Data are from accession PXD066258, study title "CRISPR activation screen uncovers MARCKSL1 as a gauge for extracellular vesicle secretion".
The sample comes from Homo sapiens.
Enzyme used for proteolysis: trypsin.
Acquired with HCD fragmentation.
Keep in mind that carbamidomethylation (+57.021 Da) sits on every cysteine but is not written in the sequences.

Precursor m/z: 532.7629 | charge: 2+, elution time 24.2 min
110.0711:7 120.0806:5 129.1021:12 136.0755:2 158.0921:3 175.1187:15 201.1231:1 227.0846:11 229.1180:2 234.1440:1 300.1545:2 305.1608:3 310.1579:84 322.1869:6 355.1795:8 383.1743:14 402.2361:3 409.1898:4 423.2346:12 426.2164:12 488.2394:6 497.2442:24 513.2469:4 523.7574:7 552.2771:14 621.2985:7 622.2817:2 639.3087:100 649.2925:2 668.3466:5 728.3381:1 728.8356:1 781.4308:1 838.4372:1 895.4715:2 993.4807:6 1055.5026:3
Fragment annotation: 175.1187 -> y1 +R; 322.1869 -> y2 +F; 423.2346 -> y3 +T; 552.2771 -> y4 +E; 639.3087 -> y5 +S; 993.4807 -> y6 +K[+226.0776]; 497.2442 -> y6^2+; 426.2164 -> b2 +AK[+226.0776]; 513.2469 -> b3 +S; 158.0921 -> y1-NH3; 305.1608 -> y2-NH3; 621.2985 -> y5-H2O; 622.2817 -> y5-NH3; 488.2394 -> y6-H2O^2+; 409.1898 -> b2-NH3; 523.7574 -> parent-H2O^2+; 120.0806 -> immonium F
Hits:
  AK[+226.0776]SETFR | 0.90
Intensity explained: 58%
Bond coverage: 6 of 6
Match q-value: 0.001
Protein: Exosome complex component 10 (EXOSC10, Q01780)
Protein positions: 167-173
Species: Homo sapiens
Stretches of unproven order: none